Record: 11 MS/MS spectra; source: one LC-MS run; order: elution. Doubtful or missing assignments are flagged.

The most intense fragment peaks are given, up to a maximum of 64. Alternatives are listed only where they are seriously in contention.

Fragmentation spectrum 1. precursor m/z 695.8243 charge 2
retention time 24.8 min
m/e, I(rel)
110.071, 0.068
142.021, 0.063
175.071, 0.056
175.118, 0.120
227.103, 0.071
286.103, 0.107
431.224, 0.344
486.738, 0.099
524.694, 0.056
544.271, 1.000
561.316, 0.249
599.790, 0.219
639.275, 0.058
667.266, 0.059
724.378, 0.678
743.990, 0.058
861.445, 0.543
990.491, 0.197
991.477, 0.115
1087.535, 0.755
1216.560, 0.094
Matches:
1) SSEPEHYC(pam)LVR, leaning, 70%
Annotated peaks:
110.07: imm(H)
175.07: b2
175.12: y1
227.10: internal EP
286.10: b3-H2O
431.22: y6++
486.74: y7-H2O++
544.27: y8++
561.32: y4
599.79: y9-H2O++
639.28: a6
667.27: b6
724.38: y5
861.45: y6
990.49: y7
1087.54: y8
1216.56: y9

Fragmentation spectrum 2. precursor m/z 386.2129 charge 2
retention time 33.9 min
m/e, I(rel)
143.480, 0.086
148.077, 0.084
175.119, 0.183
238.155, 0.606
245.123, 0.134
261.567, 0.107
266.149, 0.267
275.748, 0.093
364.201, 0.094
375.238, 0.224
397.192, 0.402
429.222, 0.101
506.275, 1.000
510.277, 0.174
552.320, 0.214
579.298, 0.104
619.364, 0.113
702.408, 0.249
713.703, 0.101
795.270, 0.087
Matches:
1) APPMTVR, tentative, 60%
Annotated peaks:
175.12: y1
238.16: a3
266.15: b3
375.24: y3
397.19: b4
506.28: y4
579.30: b6-H2O

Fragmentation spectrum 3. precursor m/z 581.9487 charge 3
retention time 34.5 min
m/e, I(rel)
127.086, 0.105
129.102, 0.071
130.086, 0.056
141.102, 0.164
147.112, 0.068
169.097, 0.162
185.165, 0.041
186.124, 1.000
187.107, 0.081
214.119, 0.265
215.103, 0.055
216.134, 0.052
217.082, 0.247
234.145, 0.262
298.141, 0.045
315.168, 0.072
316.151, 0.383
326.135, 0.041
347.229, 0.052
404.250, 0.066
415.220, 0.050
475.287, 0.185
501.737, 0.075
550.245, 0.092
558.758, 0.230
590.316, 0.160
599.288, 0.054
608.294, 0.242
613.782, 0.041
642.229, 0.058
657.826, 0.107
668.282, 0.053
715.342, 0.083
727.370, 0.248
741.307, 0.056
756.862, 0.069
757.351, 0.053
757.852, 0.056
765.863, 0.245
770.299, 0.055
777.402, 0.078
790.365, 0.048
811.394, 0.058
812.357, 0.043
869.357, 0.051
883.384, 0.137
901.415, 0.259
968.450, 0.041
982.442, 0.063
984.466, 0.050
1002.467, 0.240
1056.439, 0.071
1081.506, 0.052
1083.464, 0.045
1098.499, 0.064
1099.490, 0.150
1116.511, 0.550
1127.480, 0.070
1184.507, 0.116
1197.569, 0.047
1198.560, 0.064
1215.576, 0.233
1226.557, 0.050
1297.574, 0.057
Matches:
1) NVTDVVNTC(pam)HDAGISK, fairly confident, 90%
Calculated monoisotopic mass: 1742.8257 Da | Organism: Rattus norvegicus
Annotated peaks:
129.10: y1-H2O
130.09: y1-NH3
147.11: y1
186.12: a2
187.11: internal DV-CO
214.12: b2
215.10: internal DV
216.13: y2-H2O
217.08: internal TD
234.15: y2
298.14: b3-NH3
315.17: b3
316.15: internal VTD
347.23: y3
404.25: y4
415.22: internal VTDV
475.29: y5
501.74: y9++
550.25: y10-NH3++
558.76: y10++
590.32: y6
599.29: y11-H2O++
608.29: y11++
657.83: y12++
715.34: y13++
727.37: y7
756.86: y14-H2O++
757.35: y14-NH3++
757.85: y14-NH3++ M+1
765.86: y14++
790.37: b15-H2O++
901.42: y8
984.47: y9-H2O
1002.47: y9
1098.50: y10-H2O
1099.49: y10-NH3
1116.51: y10
1197.57: y11-H2O
1198.56: y11-NH3
1215.58: y11

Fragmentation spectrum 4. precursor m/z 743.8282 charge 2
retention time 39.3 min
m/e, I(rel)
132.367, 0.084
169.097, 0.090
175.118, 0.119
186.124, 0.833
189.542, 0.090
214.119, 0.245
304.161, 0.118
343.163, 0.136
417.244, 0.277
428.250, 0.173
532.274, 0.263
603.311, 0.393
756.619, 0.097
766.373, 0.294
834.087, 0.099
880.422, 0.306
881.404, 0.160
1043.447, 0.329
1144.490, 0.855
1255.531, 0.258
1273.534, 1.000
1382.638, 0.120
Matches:
1) NVETM(diox)NYADIER, fairly confident, 90%
Calculated monoisotopic mass: 1485.6406 Da | Organism: Rattus norvegicus
Annotated peaks:
175.12: y1
186.12: a2
214.12: b2
304.16: y2
343.16: b3
417.24: y3
532.27: y4
603.31: y5
766.37: y6
880.42: y7
1043.45: y8
1144.49: y9
1255.53: y10-H2O
1273.53: y10

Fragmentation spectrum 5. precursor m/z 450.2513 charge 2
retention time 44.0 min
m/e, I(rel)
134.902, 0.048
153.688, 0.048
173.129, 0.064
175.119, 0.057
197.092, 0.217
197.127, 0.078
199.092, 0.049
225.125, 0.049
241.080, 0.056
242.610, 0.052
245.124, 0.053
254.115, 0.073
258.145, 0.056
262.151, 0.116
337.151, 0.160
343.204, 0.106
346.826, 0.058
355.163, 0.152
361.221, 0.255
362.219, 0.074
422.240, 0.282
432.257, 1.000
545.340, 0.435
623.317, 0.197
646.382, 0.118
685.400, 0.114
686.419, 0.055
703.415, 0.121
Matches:
1) VN(-nh3)GTLAVSR, leaning, 75%
Annotated peaks:
175.12: y1
197.09: b2
245.12: y2-NH3
254.12: b3
258.15: internal AVS
262.15: y2
337.15: b4-H2O
343.20: y3-H2O
355.16: b4
361.22: y3
432.26: y4
545.34: y5
646.38: y6
685.40: y7-H2O
703.42: y7

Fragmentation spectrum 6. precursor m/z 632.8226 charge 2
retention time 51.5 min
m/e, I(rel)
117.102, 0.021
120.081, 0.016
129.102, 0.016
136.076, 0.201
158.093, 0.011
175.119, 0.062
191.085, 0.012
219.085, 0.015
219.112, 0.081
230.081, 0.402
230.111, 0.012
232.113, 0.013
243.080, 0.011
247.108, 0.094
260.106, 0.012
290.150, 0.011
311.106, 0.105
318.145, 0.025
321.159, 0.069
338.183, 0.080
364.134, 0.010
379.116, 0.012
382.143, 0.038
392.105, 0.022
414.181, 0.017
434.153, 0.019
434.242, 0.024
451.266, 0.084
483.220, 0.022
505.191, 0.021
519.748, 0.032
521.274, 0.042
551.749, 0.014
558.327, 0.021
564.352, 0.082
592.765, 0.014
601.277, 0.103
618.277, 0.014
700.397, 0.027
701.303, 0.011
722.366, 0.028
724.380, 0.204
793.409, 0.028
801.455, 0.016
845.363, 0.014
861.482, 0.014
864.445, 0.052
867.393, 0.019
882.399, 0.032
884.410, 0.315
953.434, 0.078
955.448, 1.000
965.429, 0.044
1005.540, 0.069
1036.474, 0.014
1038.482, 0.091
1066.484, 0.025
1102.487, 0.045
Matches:
1) VC(cam)GSNLLSIC(pam)K, doubtful, 35%
Annotated peaks:
129.10: y1-H2O
232.11: a2
260.11: b2
321.16: y2
434.24: y3
521.27: y4
861.48: y7
1005.54: y9

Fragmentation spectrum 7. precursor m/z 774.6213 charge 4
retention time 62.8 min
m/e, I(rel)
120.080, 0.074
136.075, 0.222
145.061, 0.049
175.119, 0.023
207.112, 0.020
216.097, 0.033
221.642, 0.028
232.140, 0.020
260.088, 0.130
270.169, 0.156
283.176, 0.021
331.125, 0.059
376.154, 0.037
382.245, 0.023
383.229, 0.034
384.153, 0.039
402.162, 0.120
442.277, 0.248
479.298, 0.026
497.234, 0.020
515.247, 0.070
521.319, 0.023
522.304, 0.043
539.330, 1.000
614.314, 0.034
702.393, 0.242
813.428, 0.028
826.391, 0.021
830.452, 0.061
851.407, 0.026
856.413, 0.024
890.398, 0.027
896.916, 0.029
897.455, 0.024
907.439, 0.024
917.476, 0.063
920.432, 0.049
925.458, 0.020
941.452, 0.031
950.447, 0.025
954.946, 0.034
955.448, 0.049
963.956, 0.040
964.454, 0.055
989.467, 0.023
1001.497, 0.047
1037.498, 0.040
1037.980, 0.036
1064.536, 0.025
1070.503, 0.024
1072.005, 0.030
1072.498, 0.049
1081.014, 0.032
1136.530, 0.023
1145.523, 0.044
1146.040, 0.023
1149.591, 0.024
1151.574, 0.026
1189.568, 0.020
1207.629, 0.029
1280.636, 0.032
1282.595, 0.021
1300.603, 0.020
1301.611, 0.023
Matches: no reliable match

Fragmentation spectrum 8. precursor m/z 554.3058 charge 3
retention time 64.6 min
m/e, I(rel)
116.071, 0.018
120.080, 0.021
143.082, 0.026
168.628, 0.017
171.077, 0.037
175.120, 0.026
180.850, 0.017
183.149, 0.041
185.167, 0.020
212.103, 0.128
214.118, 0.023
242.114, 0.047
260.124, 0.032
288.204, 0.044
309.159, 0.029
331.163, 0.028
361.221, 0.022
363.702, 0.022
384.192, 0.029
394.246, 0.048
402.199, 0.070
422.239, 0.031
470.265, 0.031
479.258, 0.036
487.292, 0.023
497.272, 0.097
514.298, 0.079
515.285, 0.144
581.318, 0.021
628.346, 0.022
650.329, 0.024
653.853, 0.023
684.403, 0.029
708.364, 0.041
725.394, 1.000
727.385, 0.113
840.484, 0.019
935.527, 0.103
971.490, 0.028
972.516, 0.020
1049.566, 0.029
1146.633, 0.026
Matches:
1) STAAALPNPIPNPEIR, confident, 99%
Calculated monoisotopic mass: 1659.8944 Da | Organism: Rattus norvegicus
Annotated peaks:
143.08: internal AA
171.08: b2-H2O
175.12: y1
212.10: internal PN
214.12: internal AAA
242.11: b3-H2O
260.12: b3
288.20: y2
309.16: internal PNP
331.16: b4
384.19: b5-H2O
402.20: b5
422.24: internal LPNP
487.29: a6
497.27: b6-H2O
514.30: y4
515.29: b6
628.35: y5
708.36: b8-H2O
725.39: y6
935.53: y8
1049.57: y9
1146.63: y10

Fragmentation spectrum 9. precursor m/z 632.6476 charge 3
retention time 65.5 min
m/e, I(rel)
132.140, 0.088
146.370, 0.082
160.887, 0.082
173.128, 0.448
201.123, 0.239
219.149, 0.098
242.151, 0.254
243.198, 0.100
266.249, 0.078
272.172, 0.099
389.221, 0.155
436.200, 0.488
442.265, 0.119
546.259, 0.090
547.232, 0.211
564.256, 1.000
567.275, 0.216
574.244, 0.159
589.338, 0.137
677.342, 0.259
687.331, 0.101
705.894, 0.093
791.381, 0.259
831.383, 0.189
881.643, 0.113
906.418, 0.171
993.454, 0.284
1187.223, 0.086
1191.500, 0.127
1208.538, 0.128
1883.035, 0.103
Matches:
1) TVLQFVSQSDNIQSC(cam)R(me), fairly confident, 90%
Calculated monoisotopic mass: 1894.9207 Da | Organism: Rattus norvegicus
Annotated peaks:
173.13: a2
201.12: b2
242.15: internal LQ
389.22: internal LQF
436.20: y3
442.27: b4
547.23: y4-NH3
564.26: y4
589.34: b5
677.34: y5
791.38: y6
906.42: y7
993.45: y8
1191.50: y10-NH3
1208.54: y10

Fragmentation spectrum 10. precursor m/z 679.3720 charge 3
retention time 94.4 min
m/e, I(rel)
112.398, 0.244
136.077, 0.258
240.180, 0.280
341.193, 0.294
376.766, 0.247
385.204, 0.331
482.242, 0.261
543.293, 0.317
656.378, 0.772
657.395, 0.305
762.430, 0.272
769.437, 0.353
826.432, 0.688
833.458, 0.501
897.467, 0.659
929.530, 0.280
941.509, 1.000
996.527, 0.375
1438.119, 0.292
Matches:
1) IPNIFAIGDVVAGPM(ox)LAH(cam)K, doubtful, 35%
Annotated peaks:
341.19: y2
385.20: y6++
543.29: internal PNIFA
656.38: b6
762.43: y7-CH4SO
826.43: y7
833.46: y8-CH4SO
897.47: y8
941.51: b9
996.53: y9

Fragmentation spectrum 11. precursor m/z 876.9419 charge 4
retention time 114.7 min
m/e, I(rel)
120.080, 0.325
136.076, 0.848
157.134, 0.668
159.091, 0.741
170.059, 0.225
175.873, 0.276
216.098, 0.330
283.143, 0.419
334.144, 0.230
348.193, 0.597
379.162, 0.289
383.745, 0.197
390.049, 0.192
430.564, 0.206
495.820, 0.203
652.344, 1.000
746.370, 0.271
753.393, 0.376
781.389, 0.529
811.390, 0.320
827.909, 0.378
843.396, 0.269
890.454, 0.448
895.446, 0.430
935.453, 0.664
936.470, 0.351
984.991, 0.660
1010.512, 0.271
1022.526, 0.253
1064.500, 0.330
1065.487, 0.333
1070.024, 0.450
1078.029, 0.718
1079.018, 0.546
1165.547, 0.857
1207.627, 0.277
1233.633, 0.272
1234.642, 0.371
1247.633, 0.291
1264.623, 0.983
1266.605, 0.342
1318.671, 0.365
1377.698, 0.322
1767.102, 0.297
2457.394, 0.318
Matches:
1) ALYFSQALQAGTVWVNTYNIVTC(pam)HTPFGGFK, fairly confident, 90%
Calculated monoisotopic mass: 3503.7336 Da | Organism: Rattus norvegicus
Annotated peaks:
120.08: imm(F)
136.08: imm(Y)
157.13: a2
159.09: imm(W)
216.10: internal SQ
348.19: b3
379.16: internal NTY
652.34: y6
746.37: y13++
753.39: y7
781.39: b7
827.91: y14++
890.45: y8
935.45: y16++
984.99: y17++
1022.53: b9
1064.50: y9
1078.03: y18++
1165.55: y10
1233.63: b12-H2O
1234.64: b12-H2O M+1
1264.62: y11
1377.70: y12

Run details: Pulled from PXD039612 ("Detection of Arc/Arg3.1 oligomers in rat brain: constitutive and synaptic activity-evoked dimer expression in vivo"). The sample was sourced from Rattus norvegicus. Proteins were proteolysed with trypsin. Instrument = Orbitrap Exploris 480; fragmentation = HCD.